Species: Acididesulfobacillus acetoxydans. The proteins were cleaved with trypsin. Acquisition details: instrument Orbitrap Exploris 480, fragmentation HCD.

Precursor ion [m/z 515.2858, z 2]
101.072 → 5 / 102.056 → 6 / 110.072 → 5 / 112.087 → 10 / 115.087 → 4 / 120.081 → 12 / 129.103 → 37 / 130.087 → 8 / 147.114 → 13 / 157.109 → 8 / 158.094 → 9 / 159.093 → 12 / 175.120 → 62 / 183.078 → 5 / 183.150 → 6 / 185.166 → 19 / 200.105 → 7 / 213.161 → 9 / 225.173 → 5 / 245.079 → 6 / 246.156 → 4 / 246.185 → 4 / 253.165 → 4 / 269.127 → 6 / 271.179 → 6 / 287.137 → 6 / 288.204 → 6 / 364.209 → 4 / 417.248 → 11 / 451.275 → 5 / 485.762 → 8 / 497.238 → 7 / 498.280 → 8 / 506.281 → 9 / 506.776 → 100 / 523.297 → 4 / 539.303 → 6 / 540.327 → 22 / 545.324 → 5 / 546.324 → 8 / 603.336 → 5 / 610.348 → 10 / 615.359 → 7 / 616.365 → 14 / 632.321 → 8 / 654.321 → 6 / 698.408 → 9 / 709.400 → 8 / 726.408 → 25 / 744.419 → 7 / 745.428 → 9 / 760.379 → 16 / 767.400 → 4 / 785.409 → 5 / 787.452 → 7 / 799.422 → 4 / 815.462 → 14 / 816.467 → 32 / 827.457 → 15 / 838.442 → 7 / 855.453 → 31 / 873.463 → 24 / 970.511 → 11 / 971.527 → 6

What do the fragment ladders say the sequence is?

The precursor, m/z 515.2858 with charge state 2+, has neutral mass 1028.557 Da.

y ladder (C-terminus first), start = water + proton (19.018):
y1 175.120: +156.102 = R
y 632.321: +457.201 = a gap of unknown composition
y 760.379: +128.058 = Q
y 873.463: +113.084 = L/I
Remaining mass between the last y ion and MH+: 156.10 = R

b-ion ladder, read starting at the N-terminus, from a single proton (1.007):
b 540.327: +539.320 = a gap of unknown composition
b 726.408: +186.081 = W
b 855.453: +129.045 = E
Subtracting water and the last b ion from MH+: 156.10 = R

Given the precursor mass, the b ion at 540.327 and the y ion at 632.321 break bonds that are 142.08 apart: a mass that would fit A + A

From these steps alone: RLQ[gap 142.08]WER. Each L may be isoleucine.

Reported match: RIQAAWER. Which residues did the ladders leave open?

The gap of 142.08 is AA, calculated 142.074.
Calculated mass 1028.552 Da; observed 1028.557 Da.

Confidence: confident
Assignments: {"506.776": "p-NH3 2+", "175.120": "y1", "855.453": "b7", "726.408": "b6", "873.463": "y7", "540.327": "b5", "760.379": "y6", "827.457": "a7", "159.093": "Imm-W", "112.087": "Imm-R-NH3", "158.094": "y1-NH3", "506.281": "p-H2O 2+", "157.109": "y1-H2O", "632.321": "y5", "200.105": "int. QA", "287.137": "y2-NH3", "102.056": "Imm-E", "101.072": "Imm-Q", "451.275": "b4-H2O", "253.165": "b2-NH3", "523.297": "b5-NH3"}